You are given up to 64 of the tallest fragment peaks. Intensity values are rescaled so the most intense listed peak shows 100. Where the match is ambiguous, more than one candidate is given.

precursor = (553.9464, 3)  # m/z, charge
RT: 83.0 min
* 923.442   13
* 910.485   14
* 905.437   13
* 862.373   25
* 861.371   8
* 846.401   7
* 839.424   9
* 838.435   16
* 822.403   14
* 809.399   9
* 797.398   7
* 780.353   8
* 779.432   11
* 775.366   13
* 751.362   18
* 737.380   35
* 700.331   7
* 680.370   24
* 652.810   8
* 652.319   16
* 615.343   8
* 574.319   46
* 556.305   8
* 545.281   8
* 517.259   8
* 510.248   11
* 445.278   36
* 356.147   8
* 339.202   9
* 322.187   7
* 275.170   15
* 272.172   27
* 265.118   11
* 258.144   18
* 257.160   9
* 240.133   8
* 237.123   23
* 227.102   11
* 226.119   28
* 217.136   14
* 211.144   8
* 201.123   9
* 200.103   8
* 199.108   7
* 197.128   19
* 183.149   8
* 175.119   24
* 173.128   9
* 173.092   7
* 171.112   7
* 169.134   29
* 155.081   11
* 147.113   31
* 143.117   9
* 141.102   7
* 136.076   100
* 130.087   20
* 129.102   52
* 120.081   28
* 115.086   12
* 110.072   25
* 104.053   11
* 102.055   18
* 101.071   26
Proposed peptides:
  LPQPEEGATYEGIQK - 65%
  IPQPEEGATYEGIQK - 35%
Fragment ions for the leading candidate:
Q immonium 101.071
E immonium 102.055
y1-H2O 129.102
y1-NH3 130.087
Y immonium 136.076
internal GI-CO 143.117
y1 147.113
internal AT-H2O 155.081
internal GI 171.112
internal AT 173.092
a2 183.149
internal PE-CO 199.108
b2 211.144
internal PQ 226.119
internal PE 227.102
internal TY-CO 237.123
y2-H2O 257.160
y2-NH3 258.144
internal TY 265.118
y2 275.170
b3 339.202
internal PEE 356.147
y4 445.278
y5-H2O 556.305
y5 574.319
y12-H2O²⁺ 652.319
y12-NH3²⁺ 652.810
y6 737.380
b7 751.362
b8 822.403
y7 838.435
b9-H2O 905.437
b9 923.442

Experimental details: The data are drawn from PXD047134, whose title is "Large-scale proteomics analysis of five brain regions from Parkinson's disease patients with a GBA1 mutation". The sample comes from Homo sapiens. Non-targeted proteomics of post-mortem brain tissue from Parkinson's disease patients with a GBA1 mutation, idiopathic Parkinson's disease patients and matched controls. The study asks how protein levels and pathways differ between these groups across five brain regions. Tissue lysed in 5% SDS, S-Trap digestion with trypsin, nanoUPLC C18 (T3 HSS) 150 min gradient, Q Exactive HFX, data-dependent acquisition Top20. Experimental condition: material: brain tissue; clinical group: control. Digestion of the proteins employed trypsin. Precursors were fragmented using HCD.